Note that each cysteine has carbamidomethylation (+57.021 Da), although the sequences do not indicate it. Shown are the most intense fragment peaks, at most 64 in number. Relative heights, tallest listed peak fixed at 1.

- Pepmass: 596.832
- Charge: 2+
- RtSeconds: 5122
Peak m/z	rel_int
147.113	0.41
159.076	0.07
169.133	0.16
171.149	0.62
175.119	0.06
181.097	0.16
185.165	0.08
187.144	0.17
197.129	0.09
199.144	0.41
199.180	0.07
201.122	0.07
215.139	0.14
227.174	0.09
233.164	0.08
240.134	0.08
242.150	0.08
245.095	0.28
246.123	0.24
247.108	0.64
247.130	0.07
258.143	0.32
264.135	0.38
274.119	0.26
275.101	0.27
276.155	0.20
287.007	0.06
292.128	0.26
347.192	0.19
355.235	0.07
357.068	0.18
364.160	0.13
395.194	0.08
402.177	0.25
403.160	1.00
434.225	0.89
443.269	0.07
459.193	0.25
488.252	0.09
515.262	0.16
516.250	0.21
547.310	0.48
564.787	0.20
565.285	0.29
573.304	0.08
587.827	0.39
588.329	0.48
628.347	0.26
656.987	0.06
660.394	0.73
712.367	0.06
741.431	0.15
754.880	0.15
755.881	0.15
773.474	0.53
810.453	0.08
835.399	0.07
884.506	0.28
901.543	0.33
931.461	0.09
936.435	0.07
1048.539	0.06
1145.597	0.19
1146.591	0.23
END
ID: QYQILISAEK
ID confidence: confident, 99%
Modifications: none | Explained intensity: 60% | Source protein: CusA/CzcA family heavy metal efflux RND transporter (B9G79_08060, A0A1Z3N7U2) | Protein's organism: Bdellovibrio bacteriovorus | Neutral mass: 1191.649 Da | Order not fixed by the main ion series: Q1-Y2
Fragment matches: 403.160: b3-NH3; 434.225: y4; 660.394: y6; 773.474: y7; 588.329: prec-H2O 2+ M+1; 547.310: y5; 147.113: y1; 587.827: prec-H2O 2+; 264.135: a2; 901.543: y8; 258.143: y2-H2O; 884.506: y8-NH3; 275.101: b2-NH3; 274.119: b2-H2O; 292.128: b2; 628.347: b5-H2O; 402.177: b3-H2O; 516.250: b4-NH3; 276.155: y2; 347.192: y3; 515.262: b4-H2O; 741.431: b6-H2O; 227.174: int(IL); 242.150: int(QI); 355.235: int(QIL); 199.180: int(IL-CO); 201.122: int(IS); 159.076: int(SA)

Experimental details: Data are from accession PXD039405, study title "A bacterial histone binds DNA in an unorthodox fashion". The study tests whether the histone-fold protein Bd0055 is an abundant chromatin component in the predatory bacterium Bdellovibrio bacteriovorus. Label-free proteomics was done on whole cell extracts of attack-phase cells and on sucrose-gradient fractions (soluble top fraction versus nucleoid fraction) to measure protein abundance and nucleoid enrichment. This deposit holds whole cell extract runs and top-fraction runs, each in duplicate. Experimental condition: organism: Bdellovibrio bacteriovorus; material: cells; extract: whole cell extract; method: Q Exactive, HCD, 120 min gradient. Cleaved with trypsin. Precursor fragmentation: HCD.